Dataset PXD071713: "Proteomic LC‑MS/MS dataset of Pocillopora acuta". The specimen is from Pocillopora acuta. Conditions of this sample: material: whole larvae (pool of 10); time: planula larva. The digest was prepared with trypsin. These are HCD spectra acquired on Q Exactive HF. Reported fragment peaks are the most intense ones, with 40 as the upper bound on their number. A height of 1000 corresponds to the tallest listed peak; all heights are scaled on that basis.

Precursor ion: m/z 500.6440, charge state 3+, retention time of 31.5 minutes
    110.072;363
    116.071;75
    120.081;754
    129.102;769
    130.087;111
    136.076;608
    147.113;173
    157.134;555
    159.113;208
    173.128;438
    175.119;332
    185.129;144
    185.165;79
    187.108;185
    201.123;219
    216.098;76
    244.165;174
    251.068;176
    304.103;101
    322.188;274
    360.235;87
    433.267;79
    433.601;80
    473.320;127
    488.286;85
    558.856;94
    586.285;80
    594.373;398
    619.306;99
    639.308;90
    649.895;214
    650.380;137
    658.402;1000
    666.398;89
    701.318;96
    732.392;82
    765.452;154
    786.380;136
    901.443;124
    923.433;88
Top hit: AIQAIRNFLIGKR (0.99)
Molecular formula: C68H118N22O16
Theoretical neutral mass: 1498.9096 Da
Precursor error: +0.4 ppm
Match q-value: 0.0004
Protein: NADH dehydrogenase [ubiquinone] 1 alpha subcomplex subunit 7 (PMEA_00029715, A0AAU9XRU3)
Neutral mass: 1498.910 Da
Peak assignments:
* 175.12 = y1+
* 360.24 = y3+
* 473.32 = y4+
* 558.86 = y9++
* 594.37 = y10++
* 658.40 = y11++
* 185.13 = b2+
* 649.90 = y11-NH3++
* 157.13 = a2+
* 488.29 = NFLI internal
* 120.08 = F immonium